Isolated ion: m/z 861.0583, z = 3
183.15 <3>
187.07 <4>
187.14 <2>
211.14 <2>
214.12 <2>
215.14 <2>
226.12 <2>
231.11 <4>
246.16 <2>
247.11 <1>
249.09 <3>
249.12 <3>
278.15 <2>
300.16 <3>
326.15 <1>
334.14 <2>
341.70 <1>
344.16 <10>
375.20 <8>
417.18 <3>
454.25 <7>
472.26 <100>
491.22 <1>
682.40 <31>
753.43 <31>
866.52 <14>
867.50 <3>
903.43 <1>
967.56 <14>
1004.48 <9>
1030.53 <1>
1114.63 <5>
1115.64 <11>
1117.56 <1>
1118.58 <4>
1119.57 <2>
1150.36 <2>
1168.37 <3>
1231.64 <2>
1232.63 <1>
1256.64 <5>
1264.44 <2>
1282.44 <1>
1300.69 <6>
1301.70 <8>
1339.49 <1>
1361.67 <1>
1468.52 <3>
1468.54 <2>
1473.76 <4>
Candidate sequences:
  VNC[+305.0682]EDNTSLGEFTLAPIPPMK [0.80]
Neutral mass: 2580.153 Da
Peak assignments:
183.15 <3> internal-PI-CO
187.07 <4> internal-GE
187.14 <2> internal-TL-CO
211.14 <2> internal-PI
214.12 <2> b2+
215.14 <2> internal-TL
226.12 <2> none
231.11 <4> internal-FT-H2O
246.16 <2> none
247.11 <1> none
249.09 <3> none
249.12 <3> internal-FT
278.15 <2> y2+
300.16 <3> internal-LGE
326.15 <1> internal-PPM
334.14 <2> internal-GEF
341.70 <1> y6++
344.16 <10> none
375.20 <8> y3+
417.18 <3> none
454.25 <7> y4-H2O+
472.26 <100> y4+
491.22 <1> none
682.40 <31> y6+
753.43 <31> y7+
866.52 <14> y8+
867.50 <3> none
903.43 <1> none
967.56 <14> y9+
1004.48 <9> none
1030.53 <1> none
1114.63 <5> y10+
1115.64 <11> none
1117.56 <1> none
1118.58 <4> none
1119.57 <2> none
1150.36 <2> b8-H2O+
1168.37 <3> b8+
1231.64 <2> none
1232.63 <1> none
1256.64 <5> none
1264.44 <2> b9-NH3+
1282.44 <1> none
1300.69 <6> y12+
1301.70 <8> none
1339.49 <1> none
1361.67 <1> none
1468.52 <3> none
1468.54 <2> none
1473.76 <4> none

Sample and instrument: Species sampled: Sordaria macrospora. Recorded for this sample: strain: R19027 (wild type); genotype: wild type; genome: PRJNA391581; material: mycelium; time: 7 days; medium: BMM liquid medium; method: trypsin digestion, pH 8. Proteolytic enzyme: trypsin.